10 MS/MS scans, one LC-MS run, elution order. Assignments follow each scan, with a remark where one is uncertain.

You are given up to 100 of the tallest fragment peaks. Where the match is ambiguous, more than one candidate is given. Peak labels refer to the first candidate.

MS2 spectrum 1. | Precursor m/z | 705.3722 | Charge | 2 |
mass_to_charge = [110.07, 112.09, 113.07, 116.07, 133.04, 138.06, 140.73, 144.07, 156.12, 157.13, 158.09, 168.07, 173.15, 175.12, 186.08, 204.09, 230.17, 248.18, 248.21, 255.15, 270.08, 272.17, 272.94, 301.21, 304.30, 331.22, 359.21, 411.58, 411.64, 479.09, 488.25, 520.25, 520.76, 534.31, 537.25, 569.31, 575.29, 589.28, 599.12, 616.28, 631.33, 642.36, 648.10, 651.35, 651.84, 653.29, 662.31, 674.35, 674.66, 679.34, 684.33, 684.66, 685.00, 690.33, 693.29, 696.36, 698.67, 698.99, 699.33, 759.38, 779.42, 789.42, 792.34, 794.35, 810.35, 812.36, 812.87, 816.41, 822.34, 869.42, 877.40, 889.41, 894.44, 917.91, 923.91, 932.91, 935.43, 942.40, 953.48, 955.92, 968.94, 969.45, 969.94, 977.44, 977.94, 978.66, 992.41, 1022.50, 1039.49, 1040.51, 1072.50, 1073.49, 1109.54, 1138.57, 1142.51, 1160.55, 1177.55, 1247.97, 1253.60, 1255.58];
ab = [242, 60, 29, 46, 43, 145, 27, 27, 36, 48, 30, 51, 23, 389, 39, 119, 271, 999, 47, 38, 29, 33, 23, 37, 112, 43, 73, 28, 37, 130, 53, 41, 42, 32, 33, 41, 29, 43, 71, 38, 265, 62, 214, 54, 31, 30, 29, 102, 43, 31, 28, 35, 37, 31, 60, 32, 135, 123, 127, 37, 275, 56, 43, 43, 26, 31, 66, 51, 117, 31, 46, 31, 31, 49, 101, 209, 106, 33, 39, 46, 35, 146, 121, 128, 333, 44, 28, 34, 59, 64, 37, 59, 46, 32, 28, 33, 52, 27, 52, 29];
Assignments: y1 +R 175.12, y2 +P 272.17, y7 779.42, y8 +N(deam) 894.44, y9 +Q 1022.50, y10 +S 1109.54, b1 +(tmt)-A 301.21, b4 +SQN(deam) 631.33, b5 +Q 759.38, b6 +G 816.41, b9 +PPQ 1138.57, y1-NH3 158.09, y2-NH3 255.15, precursor-H2O^2 696.36, immonium R-NH3 112.09, cleaved tag 230.17
Candidate: (tmt)-ASQN(deam)QGPPQPR (very strong, 98%)
Calculated monoisotopic mass: 1408.7262 Da | Species: Rattus norvegicus | Neutral mass: 1408.730 Da | Residues whose order the peaks leave open: P7-Q9

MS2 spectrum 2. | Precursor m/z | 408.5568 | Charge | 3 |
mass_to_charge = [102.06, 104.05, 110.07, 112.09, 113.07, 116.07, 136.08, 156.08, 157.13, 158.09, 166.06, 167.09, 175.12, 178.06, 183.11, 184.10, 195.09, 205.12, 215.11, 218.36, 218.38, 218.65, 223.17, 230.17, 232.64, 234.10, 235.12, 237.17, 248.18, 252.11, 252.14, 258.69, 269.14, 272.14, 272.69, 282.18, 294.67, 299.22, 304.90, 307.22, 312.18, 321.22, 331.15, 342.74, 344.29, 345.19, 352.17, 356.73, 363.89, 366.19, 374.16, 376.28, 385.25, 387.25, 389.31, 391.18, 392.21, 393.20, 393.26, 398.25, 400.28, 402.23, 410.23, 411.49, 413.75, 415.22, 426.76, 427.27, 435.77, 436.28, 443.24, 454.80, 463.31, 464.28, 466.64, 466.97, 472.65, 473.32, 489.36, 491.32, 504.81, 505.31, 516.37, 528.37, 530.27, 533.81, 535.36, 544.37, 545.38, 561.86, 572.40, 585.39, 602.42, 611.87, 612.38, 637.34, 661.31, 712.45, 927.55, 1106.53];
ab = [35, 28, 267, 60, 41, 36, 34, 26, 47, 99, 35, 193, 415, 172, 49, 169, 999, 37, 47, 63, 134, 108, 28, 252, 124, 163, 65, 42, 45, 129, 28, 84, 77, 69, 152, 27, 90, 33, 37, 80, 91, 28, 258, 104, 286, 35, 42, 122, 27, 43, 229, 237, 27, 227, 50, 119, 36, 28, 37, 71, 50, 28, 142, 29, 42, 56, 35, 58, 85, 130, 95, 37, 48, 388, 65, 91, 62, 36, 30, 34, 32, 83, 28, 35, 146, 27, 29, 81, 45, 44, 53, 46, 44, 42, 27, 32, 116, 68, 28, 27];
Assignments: y1 +R 175.12, y4 +PGN 443.24, y5 +S 530.27, y6 +M 661.31, y6^2 331.15, b2 +(tmt)-PH 464.28, b2^2 232.64, b3^2 +V 282.18, y1-NH3 158.09, y2-NH3 272.14, a3 535.36, immonium M 104.05, immonium H 110.07, immonium R-NH3 112.09, cleaved tag 230.17
Candidate: (tmt)-PHVMSPGNR (strong, 95%)
Calculated monoisotopic mass: 1222.6444 Da | Species: Rattus norvegicus | Neutral mass: 1222.649 Da | Residues whose order the peaks leave open: P1-H2, P6-N8

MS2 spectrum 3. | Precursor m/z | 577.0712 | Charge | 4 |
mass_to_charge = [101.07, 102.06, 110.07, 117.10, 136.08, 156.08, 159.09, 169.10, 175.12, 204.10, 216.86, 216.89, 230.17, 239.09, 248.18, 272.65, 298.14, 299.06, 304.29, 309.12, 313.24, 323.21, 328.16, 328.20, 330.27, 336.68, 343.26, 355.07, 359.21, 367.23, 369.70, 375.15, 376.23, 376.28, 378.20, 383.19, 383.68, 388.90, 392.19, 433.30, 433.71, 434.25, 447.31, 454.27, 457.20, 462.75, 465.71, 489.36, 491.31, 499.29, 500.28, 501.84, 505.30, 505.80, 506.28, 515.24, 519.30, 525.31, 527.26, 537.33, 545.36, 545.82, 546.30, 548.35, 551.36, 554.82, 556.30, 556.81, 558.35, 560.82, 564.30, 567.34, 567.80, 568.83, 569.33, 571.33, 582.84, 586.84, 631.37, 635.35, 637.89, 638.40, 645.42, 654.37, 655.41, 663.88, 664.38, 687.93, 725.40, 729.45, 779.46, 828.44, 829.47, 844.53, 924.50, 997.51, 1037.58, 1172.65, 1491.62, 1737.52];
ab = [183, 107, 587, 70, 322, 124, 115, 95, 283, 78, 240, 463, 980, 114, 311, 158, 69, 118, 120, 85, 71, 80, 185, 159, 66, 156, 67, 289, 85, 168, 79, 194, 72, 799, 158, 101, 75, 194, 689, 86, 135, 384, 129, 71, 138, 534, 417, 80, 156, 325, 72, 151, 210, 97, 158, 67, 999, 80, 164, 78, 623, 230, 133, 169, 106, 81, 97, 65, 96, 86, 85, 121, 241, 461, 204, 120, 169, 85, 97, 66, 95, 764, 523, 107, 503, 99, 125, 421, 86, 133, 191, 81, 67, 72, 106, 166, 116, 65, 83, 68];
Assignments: y1 +K(tmt) 376.28, y2 +A 447.31, y4 +PT 645.42, y4^2 323.21, y5^2 +K(tmt) 501.84, y7^2 +WS 638.40, y8^2 +V 687.93, b1 +(tmt)-H 367.23, b2 +C(cam) 527.26, b3^2 +Q 328.16, b4^2 +Q 392.19, b5^2 +M(ox) 465.71, b6^2 +V 515.24, b4-H2O^2 383.19, b4-NH3^2 383.68, b5-NH3^2 457.20, int. WSK(tmt) 631.37, immonium Q 101.07, immonium H 110.07, immonium W 159.09, cleaved tag 230.17
Candidate: (tmt)-HC(cam)QQM(ox)VWSK(tmt)PTAK(tmt) selected as M+1 (very strong, 99%)
Calculated monoisotopic mass: 2303.2487 Da | Species: Rattus norvegicus | Neutral mass: 2304.256 Da (M+1 peak) | Residues whose order the peaks leave open: W7-S8, P10-T11

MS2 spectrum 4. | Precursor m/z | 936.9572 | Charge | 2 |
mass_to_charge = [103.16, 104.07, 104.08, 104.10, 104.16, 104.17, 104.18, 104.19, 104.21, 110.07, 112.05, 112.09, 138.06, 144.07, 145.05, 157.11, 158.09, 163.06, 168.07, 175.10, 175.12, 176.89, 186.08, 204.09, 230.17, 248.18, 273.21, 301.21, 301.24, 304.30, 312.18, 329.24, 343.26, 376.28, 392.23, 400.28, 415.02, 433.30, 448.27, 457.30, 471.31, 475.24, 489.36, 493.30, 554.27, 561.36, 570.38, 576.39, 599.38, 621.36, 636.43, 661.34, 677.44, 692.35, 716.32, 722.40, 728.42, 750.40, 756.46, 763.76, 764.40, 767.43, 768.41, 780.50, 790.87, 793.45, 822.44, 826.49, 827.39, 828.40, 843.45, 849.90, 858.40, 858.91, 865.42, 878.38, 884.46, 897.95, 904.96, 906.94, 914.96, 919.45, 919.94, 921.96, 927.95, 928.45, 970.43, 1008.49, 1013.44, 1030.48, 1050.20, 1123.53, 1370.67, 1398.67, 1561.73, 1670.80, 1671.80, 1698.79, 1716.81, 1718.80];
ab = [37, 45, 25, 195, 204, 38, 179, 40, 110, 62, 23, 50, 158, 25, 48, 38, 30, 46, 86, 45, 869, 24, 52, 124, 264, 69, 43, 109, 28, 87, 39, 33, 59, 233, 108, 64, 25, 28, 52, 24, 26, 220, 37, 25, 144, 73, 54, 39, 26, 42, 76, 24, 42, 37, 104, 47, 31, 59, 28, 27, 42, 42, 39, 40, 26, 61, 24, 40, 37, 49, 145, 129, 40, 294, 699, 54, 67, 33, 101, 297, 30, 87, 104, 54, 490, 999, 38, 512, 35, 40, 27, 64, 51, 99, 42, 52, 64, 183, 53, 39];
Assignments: y1 +R 175.12, y2 +H 312.18, y3 +Y 475.24, y8 1008.49, y9 +D 1123.53, b1 +(tmt)-L 343.26, b2 +Q 471.31, b3 +Q 599.38, b4 +E(na) 750.40, b5 +D 865.42, b10 1398.67, b11 +Y 1561.73, b12 +H 1698.79, b12^2 849.90, y1-H2O 157.11, y1-NH3 158.09, a4 722.40, a12 1670.80, precursor-H2O^2 927.95, precursor-NH3^2 928.45, immonium H 110.07, immonium R-NH3 112.09, cleaved tag 230.17, a12 13C 1671.80
Candidate: (tmt)-LQQEDGISFEYHR and a sodium ion in place of a proton (+21.982 Da), position not fixed by the fragments (strong, 90%)
Species: Rattus norvegicus | Neutral mass: 1871.900 Da

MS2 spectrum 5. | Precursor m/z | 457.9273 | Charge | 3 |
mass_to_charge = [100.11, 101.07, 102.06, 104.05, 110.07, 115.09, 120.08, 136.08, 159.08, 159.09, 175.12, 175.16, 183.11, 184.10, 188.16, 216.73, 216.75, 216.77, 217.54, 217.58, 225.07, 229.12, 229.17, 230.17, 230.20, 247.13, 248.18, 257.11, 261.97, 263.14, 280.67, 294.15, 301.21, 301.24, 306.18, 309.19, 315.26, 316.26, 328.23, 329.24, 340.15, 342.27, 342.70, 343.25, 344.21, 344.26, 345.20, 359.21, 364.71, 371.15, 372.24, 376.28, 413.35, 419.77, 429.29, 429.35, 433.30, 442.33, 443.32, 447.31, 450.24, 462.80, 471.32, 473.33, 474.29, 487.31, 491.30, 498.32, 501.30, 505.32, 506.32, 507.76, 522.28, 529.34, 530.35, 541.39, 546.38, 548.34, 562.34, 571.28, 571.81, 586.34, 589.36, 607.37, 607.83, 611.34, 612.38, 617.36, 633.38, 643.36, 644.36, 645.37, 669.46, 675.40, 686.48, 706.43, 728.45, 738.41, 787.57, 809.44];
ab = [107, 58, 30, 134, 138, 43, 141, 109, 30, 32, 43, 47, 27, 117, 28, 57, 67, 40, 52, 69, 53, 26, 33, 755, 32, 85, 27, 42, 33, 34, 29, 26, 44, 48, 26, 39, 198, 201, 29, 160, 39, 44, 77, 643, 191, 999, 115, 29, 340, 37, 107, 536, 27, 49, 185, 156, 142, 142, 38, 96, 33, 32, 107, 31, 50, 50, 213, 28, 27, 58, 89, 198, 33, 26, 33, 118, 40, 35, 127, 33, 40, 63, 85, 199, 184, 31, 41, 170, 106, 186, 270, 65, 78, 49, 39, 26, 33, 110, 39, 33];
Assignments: y1 +K(tmt) 376.28, y2 +D 491.30, y3 +A 562.34, y4 +A 633.38, b1 +(tmt)-I 343.25, b2 +Y 506.32, b3 +T 607.37, b4 +M 738.41, b5 +A 809.44, b3-H2O 589.36, a1 315.26, immonium M 104.05, immonium Y 136.08, cleaved tag 230.17
Candidate: (tmt)-IYTMAADK(tmt) selected as M+1 (strong, 90%)
Calculated monoisotopic mass: 1369.7681 Da | Neutral mass: 1370.760 Da (M+1 peak) | Residues whose order the peaks leave open: none

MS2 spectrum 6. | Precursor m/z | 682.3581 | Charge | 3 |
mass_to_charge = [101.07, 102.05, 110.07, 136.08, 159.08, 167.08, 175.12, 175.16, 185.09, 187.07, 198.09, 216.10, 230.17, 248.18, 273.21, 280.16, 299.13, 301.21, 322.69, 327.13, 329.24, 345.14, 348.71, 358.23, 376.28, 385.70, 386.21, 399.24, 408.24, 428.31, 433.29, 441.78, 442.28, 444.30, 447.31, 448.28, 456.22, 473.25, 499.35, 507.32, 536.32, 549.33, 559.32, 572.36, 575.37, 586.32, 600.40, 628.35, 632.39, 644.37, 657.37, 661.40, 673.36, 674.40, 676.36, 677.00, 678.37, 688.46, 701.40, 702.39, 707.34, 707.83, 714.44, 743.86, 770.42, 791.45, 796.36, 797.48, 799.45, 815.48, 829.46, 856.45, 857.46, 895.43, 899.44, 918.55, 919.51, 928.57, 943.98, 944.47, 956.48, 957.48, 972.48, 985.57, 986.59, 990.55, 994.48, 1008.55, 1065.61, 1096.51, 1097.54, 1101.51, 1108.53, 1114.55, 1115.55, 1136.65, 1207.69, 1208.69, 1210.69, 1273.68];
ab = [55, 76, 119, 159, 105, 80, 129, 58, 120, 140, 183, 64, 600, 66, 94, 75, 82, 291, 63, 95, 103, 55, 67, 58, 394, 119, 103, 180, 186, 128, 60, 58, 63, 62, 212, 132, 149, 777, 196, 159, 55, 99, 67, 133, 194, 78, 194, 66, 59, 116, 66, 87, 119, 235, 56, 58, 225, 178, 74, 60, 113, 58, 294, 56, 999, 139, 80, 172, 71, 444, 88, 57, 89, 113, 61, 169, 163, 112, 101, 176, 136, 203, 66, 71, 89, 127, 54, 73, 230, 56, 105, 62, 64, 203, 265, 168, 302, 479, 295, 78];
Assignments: no assignments
Candidate: not identified
Neutral mass: 2044.052 Da

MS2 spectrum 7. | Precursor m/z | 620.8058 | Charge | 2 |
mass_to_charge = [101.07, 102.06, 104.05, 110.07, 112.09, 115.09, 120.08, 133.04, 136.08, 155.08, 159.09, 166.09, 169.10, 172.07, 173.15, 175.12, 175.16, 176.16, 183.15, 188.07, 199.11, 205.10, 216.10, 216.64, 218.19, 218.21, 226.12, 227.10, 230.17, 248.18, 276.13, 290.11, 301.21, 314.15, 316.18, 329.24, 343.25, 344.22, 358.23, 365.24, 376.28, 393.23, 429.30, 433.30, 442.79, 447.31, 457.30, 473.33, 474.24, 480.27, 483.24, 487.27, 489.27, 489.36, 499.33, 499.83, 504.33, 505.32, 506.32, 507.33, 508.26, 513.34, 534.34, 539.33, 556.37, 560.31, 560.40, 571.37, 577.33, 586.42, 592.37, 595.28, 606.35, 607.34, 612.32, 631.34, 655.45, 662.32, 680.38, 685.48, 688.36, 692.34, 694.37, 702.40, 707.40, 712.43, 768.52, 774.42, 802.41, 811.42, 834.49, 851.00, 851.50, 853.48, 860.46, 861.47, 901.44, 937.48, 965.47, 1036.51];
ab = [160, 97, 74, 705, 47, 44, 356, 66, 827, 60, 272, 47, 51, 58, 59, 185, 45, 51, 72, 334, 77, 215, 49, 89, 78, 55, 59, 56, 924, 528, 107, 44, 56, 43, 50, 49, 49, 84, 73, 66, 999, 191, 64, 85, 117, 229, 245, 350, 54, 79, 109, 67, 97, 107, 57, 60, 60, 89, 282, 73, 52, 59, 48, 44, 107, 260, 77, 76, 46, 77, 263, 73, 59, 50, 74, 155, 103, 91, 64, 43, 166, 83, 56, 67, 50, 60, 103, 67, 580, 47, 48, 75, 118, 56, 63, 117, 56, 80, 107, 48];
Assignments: y1 +W 205.10, y2 +A 276.13, b3 +(tmt)-GMA 489.27, b4 +A 560.31, b5 +A 631.34, b7 +GN 802.41, b8 +Y 965.47, b9 +A 1036.51, a7 774.42, a8 937.48, int. AAGN 314.15, immonium M 104.05, immonium Y 136.08, immonium W 159.09, cleaved tag 230.17
Candidate: (tmt)-GMAAAGNYAW (strong, 90%)
Calculated monoisotopic mass: 1239.5909 Da | Species: Rattus norvegicus | Neutral mass: 1239.597 Da | Residues whose order the peaks leave open: G1-A3, G6-N7

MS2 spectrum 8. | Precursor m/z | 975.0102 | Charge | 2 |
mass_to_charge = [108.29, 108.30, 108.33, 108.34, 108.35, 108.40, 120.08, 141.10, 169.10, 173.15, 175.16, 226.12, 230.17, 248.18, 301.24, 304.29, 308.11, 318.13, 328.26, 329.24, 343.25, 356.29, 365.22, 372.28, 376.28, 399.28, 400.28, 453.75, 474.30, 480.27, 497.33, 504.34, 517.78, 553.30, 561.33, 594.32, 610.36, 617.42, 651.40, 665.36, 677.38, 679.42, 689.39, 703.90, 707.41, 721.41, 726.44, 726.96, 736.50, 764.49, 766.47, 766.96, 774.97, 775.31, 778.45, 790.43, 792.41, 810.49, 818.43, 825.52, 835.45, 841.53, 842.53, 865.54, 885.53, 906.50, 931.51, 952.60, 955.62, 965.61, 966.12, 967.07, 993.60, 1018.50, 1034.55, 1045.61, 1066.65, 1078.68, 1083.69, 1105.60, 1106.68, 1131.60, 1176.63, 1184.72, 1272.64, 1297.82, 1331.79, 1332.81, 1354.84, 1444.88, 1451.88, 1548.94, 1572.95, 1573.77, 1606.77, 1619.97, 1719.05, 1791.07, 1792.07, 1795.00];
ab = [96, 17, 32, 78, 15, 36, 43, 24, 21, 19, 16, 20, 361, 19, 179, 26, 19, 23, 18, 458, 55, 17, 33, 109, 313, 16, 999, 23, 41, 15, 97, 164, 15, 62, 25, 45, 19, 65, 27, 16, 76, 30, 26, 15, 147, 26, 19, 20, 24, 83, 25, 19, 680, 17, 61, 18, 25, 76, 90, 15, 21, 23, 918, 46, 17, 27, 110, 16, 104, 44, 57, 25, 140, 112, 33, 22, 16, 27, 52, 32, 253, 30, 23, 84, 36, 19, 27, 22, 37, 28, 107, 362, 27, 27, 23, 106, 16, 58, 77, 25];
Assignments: y1 +K(tmt) 376.28, y3 +WD 677.38, y4 +D 792.41, y6 +PE 1018.50, y7 +L 1131.60, y11 1606.77, b1 +(tmt)-L 343.25, b2 +M 474.30, b3 +S 561.33, b4 +Q 689.39, b5 +E 818.43, b6 +L 931.51, b9 +PED 1272.64, b11 +WD 1573.77, a5 790.43, cleaved tag 230.17
Candidate: (tmt)-LMSQELPEDWDK(tmt) (strong, 85%)
Calculated monoisotopic mass: 1948.0018 Da | Species: Rattus norvegicus | Neutral mass: 1948.006 Da | Residues whose order the peaks leave open: P7-E8, W10-D11

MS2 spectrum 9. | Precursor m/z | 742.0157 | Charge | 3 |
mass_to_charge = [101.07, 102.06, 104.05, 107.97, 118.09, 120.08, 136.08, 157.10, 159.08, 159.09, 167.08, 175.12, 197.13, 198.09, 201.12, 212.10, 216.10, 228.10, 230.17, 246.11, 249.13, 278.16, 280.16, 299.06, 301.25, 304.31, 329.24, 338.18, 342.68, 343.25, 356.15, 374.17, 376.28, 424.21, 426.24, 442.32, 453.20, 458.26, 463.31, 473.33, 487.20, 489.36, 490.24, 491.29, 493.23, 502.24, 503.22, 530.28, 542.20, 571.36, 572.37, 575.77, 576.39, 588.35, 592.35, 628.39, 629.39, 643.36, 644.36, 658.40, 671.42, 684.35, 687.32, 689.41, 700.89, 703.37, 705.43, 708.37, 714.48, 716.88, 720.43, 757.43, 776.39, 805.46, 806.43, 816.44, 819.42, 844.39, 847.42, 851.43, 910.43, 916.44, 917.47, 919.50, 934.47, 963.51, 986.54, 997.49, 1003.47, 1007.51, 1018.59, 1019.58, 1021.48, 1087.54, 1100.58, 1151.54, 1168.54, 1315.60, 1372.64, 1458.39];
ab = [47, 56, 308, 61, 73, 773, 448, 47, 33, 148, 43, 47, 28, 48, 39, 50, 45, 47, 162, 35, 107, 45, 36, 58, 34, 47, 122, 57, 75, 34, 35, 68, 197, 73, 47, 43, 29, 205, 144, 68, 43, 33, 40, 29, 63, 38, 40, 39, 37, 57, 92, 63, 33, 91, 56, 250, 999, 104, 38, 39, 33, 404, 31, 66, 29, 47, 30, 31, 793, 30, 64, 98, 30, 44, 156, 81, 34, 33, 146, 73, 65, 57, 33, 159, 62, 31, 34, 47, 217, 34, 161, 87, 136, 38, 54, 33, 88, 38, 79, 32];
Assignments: y1 +V 118.09, y2 +M 249.13, b2 +(tmt)-NN 458.26, b4 +PE 684.35, b5 +Y 847.42, b6 +S 934.47, b7 +S 1021.48, b8 +F 1168.54, b9 +F 1315.60, b10 +G 1372.64, b6-H2O 916.44, b7-H2O 1003.47, b8-NH3 1151.54, int. GAS-H2O 198.09, int. GAS 216.10, int. ASS-H2O 228.10, int. ASS 246.11, immonium E 102.06, immonium M 104.05, immonium F 120.08, immonium Y 136.08, cleaved tag 230.17
Candidate: (tmt)-NNPEYSSFFGVMGASSAMV (very strong, 99%)
Calculated monoisotopic mass: 2223.0179 Da | Species: Rattus norvegicus | Neutral mass: 2223.025 Da | Residues whose order the peaks leave open: N1-N2, P3-E4, V11-A17

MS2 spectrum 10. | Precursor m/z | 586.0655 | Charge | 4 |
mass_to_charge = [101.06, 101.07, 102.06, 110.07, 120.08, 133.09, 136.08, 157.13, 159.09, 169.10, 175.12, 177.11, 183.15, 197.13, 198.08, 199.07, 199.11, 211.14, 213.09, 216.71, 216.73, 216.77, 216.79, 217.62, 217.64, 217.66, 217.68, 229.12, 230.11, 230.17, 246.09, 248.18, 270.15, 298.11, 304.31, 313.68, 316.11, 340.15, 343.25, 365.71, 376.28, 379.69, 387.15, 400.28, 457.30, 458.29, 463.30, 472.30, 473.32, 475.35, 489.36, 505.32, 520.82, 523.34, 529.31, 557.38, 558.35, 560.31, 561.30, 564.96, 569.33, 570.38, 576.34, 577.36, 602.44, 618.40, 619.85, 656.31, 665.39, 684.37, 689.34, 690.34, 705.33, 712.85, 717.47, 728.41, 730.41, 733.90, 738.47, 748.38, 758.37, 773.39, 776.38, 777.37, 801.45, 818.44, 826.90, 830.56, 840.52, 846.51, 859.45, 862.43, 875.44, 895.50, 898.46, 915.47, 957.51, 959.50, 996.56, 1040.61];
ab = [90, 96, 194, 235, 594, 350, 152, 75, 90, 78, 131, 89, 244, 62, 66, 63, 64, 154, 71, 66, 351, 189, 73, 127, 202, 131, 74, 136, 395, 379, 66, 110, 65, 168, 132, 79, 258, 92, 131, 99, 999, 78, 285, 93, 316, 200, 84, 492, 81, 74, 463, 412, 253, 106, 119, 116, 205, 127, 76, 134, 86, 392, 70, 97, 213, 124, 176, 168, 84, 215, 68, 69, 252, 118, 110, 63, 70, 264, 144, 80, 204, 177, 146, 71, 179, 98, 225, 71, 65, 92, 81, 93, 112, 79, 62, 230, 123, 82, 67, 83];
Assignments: y1 +K(tmt) 376.28, y2 +E 505.32, y3 +L 618.40, y9^2 619.85, y10^2 +E 684.37, y11^2 +V 733.90, b2 +(tmt)-GL 400.28, b3 +C(cam) 560.31, b5 +ES 776.38, b6 +V 875.44, y5-NH3 801.45, y13-NH3^2 818.44, b5-H2O 758.37, a5 748.38, immonium E 102.06, cleaved tag 230.17
Candidate: (tmt)-GLC(cam)ESVVEADLVEALEK(tmt) + a sodium ion in place of a proton (+21.982 Da) (site open) (strong, 90%)
Neutral mass: 2340.233 Da

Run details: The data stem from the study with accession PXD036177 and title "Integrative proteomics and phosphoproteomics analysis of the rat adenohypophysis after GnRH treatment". Organism of origin: Rattus norvegicus. Proteins were proteolysed with trypsin. Fragment spectra were generated by HCD and measured on Q Exactive HF.